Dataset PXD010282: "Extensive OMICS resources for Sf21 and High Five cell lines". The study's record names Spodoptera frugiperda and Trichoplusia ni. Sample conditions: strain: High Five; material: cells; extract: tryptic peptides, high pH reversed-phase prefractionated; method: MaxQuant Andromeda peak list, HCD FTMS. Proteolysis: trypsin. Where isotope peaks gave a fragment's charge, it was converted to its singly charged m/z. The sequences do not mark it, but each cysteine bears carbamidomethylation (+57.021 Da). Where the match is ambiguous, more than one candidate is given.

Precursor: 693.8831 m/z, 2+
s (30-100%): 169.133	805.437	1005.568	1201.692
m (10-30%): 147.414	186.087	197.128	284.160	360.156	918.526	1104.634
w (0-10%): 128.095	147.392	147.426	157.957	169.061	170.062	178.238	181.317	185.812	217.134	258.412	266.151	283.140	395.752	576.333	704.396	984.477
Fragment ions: 576.333 (y5) | 704.396 (y6 +Q) | 805.437 (y7 +T) | 918.526 (y8 +L) | 1005.568 (y9 +S) | 1104.634 (y10 +V) | 1201.692 (y11 +P) | 186.087 (b2 +AN) | 283.140 (b3 +P) | 169.061 (b2-NH3) | 169.133 (int. PV-CO) | 197.128 (int. PV) | 266.151 (int. PVS-H2O) | 284.160 (int. PVS)
Rank 1: ANPVSLTQTTNLK
Confidence in the match: almost certain, 99%
Molecular formula: C59H103N17O21 | Precursor mass error: +0.1 ppm | Intensity explained: 80% | Bonds covered: 7 of 12 | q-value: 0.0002 | Source protein: Choline transporter-like protein (LOC113492525, A0A7E5VBZ3) | Position in protein: 316-328 | Taxon: Trichoplusia ni | Stretches of unproven order: A1-N2, T9-K13